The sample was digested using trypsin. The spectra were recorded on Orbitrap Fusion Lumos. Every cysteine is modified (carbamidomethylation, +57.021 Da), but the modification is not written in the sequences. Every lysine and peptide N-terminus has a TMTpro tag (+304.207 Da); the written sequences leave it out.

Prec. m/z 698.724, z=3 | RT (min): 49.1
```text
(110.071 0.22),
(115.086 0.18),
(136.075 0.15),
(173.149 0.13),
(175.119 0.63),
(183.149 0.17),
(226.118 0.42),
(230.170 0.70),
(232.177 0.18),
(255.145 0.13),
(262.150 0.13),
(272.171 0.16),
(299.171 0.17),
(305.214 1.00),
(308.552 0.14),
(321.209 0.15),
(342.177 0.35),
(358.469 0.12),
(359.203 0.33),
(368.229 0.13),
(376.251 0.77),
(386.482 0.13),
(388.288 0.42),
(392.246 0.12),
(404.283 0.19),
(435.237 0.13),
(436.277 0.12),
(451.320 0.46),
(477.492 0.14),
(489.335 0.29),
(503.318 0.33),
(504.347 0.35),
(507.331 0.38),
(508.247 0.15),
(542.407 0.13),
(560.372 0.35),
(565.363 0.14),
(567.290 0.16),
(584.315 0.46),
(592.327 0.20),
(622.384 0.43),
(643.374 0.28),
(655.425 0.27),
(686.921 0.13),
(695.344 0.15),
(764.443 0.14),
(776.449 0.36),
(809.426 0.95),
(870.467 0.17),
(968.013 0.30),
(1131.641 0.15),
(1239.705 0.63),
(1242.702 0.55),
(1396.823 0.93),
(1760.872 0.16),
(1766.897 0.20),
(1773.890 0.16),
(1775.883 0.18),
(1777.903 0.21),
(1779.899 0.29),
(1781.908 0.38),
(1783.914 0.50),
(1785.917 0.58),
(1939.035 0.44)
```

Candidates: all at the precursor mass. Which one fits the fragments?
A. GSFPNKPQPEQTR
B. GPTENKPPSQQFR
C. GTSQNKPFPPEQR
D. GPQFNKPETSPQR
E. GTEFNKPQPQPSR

Choice E (GTEFNKPQPQPSR).

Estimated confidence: very strong, 99%
Ions assigned:
  175.119 y1+
  262.150 y2+
  305.214 whole tag
  342.177 y3-NH3+
  359.203 y3+
  567.290 y5-NH3+
  584.315 y5+
  592.327 b3+
  643.374 b6++
  695.344 y6-NH3+
  809.426 y7+